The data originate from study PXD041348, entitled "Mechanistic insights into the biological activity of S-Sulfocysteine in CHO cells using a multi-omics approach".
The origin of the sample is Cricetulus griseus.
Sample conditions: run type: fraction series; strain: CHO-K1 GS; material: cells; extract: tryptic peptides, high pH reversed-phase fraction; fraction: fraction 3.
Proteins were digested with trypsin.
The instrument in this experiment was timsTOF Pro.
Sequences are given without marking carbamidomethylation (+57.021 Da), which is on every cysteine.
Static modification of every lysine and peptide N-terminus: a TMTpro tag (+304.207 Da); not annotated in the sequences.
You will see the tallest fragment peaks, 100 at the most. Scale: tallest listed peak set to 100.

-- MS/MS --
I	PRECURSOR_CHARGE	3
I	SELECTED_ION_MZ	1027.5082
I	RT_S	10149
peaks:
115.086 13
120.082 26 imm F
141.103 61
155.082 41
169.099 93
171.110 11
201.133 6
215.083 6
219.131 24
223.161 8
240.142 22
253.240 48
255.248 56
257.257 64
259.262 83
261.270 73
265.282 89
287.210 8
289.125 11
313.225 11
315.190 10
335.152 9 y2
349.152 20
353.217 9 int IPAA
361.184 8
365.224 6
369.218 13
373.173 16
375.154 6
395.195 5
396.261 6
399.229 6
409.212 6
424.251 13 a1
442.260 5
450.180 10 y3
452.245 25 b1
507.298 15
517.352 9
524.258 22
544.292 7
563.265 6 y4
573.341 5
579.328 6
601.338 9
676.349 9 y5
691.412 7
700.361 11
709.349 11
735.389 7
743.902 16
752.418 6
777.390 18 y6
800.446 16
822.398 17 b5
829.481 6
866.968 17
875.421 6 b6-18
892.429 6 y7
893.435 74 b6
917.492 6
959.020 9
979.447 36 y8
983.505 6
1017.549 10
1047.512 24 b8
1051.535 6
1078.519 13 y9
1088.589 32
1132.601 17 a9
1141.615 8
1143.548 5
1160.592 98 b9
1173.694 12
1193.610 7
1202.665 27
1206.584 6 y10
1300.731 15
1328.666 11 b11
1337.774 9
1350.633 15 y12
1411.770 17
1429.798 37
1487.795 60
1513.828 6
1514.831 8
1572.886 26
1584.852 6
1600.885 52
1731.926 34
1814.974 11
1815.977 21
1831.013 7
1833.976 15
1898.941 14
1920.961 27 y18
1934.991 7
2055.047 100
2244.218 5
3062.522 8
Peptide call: M[Oxidation]PGTDAPGIPAALAFGSQVSDTLLDCR - good, 90%
Mods: oxidation on M1 | Elemental formula: C126[13C]7H215N33[15N]2O44S2 | Mass error: -8.2 ppm | Bonds covered: 16 of 26 | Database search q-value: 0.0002 | Measured neutral mass: 3079.503 Da | Order not shown by the fragments: P2-D5, P7-G8, P10-A11, A12-F15, G16-S17, C26-R27